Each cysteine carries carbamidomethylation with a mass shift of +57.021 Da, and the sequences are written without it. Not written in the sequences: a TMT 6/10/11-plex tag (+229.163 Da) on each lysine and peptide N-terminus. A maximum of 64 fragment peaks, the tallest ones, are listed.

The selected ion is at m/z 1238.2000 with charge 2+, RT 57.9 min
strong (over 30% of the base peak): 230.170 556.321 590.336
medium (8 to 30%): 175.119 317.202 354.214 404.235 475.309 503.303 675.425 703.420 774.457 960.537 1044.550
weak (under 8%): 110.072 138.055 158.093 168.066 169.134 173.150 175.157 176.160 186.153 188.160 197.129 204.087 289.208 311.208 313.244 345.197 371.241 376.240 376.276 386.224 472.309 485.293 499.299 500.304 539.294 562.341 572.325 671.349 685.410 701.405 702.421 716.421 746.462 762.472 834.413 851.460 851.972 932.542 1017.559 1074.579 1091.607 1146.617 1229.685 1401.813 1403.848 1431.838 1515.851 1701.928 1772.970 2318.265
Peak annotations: 175.119 -> y1, 371.241 -> y3, 499.299 -> y5, 556.321 -> y6, 671.349 -> y7, 834.413 -> y8, 1044.550 -> y10, 1401.813 -> y11, 701.405 -> y11²⁺, 1515.851 -> y12, 1701.928 -> y13, 1772.970 -> y14, 317.202 -> b1, 404.235 -> b2, 503.303 -> b3, 590.336 -> b4, 703.420 -> b5, 774.457 -> b6, 960.537 -> b7, 1074.579 -> b8, 1431.838 -> b9, 716.421 -> b9²⁺, 1017.559 -> b15²⁺, 158.093 -> y1-NH3, 354.214 -> y3-NH3, 539.294 -> y6-NH3, 386.224 -> b2-H2O, 485.293 -> b3-H2O, 572.325 -> b4-H2O, 685.410 -> b5-H2O, 289.208 -> a1, 376.240 -> a2, 475.309 -> a3, 562.341 -> a4, 675.425 -> a5, 746.462 -> a6, 932.542 -> a7, 1403.848 -> a9, 1229.685 -> prec-NH3²⁺, 169.134 -> internal PV-CO, 197.129 -> internal PV, 472.309 -> internal NK, 230.170 -> cleaved tag
Proposed peptides:
  SSVSLAWNKPIYDGGAPVR 99%
Mods: only the fixed ones
Calculated mass: 2474.3687 Da
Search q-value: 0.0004
From protein: Titin (Ttn, A2ASS6)
Position in protein: 26806-26824
Measured neutral mass: 2474.385 Da
Residues the ladder does not order: P10-I11, P17-V18

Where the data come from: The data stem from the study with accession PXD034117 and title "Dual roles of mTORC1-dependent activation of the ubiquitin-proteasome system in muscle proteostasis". The origin of the sample is Mus musculus. The enzyme used for digestion was trypsin. Measured on Q Exactive HF.